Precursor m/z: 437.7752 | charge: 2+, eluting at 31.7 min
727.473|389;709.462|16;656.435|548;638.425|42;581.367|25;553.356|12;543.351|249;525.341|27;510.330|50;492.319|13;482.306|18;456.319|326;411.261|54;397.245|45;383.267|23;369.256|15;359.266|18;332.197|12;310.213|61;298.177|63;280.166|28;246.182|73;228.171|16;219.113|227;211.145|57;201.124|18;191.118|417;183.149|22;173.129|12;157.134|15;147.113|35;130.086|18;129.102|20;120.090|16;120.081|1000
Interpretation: FALSPLVK [0.99]
Mods: none
Elemental formula: C43H71N9O10
Calculated mass: 873.5324 Da
Species: Methanococcus maripaludis
Measured neutral mass: 873.536 Da
Order taken from the database: none
Marked peaks: immonium F (120.081); y1-H2O (129.102); y1-NH3 (130.086); y1 (147.113); int LS-CO (173.129); int PL-CO (183.149); a2 (191.118); int LS (201.124); int PL (211.145); b2 (219.113); y2-H2O (228.171); y2 (246.182); int LSP-H2O (280.166); int LSP (298.177); int PLV (310.213); b3 (332.197); y3 (359.266); int SPLV (397.245); int LSPL (411.261); y4 (456.319); y5-H2O (525.341); y5 (543.351); y6-H2O (638.425); y6 (656.435); y7-H2O (709.462); y7 (727.473)

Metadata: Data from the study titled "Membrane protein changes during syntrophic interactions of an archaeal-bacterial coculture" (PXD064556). The study's record names Nitratidesulfovibrio vulgaris str. Hildenborough and Methanococcus maripaludis S2. Conditions of this sample: treatment: monoculture; material: whole cells; medium: CCMA medium, anaerobic, 37 °C; time: stationary phase. Enzyme used for proteolysis: trypsin. Spectra were acquired by HCD fragmentation; the instrument was Orbitrap Exploris 480.